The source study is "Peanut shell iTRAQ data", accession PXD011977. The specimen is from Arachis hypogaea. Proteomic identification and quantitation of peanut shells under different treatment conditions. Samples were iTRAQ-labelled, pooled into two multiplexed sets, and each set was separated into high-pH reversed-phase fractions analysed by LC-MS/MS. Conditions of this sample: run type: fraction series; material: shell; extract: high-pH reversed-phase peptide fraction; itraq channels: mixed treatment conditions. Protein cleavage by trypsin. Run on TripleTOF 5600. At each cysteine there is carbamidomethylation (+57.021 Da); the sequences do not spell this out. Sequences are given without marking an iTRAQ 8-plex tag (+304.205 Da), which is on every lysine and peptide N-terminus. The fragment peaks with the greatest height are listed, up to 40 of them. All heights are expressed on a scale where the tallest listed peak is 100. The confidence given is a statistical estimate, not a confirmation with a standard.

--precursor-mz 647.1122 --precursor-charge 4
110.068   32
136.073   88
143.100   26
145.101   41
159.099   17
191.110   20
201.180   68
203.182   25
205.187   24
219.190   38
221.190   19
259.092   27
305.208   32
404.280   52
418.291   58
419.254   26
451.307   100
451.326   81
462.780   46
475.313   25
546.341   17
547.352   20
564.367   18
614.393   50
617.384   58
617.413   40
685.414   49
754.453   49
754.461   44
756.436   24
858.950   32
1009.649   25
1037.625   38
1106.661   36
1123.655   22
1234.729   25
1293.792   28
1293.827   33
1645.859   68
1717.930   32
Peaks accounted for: 451.326 = y(1) +K | 614.393 = y(2) +Y | 685.414 = y(3) +A | 418.291 = b(1) +L | 475.313 = b(2) +G | 617.384 = b(4) +AA | 754.453 = b(5) +H | 462.780 = b(7)++ +LG | 1037.625 = b(8) +L | 1645.859 = b(13) | 858.950 = b(14)++ +A | 1106.661 = b(9)-H2O | 1234.729 = b(10)-H2O | 1009.649 = a(8) | 136.073 = imm Y
Candidate: LGAAHLGLSQYDDAIAAYK (near certain)
PTMs: only the fixed ones
Chemical formula: C103[13C]14H185N29[15N]2O34
Monoisotopic mass: 2584.4111 Da
Share of listed intensity explained: 47%
Bond coverage: 11 of 18
Residues whose order the peaks leave open: L6-G7, S9-D13, I15-A16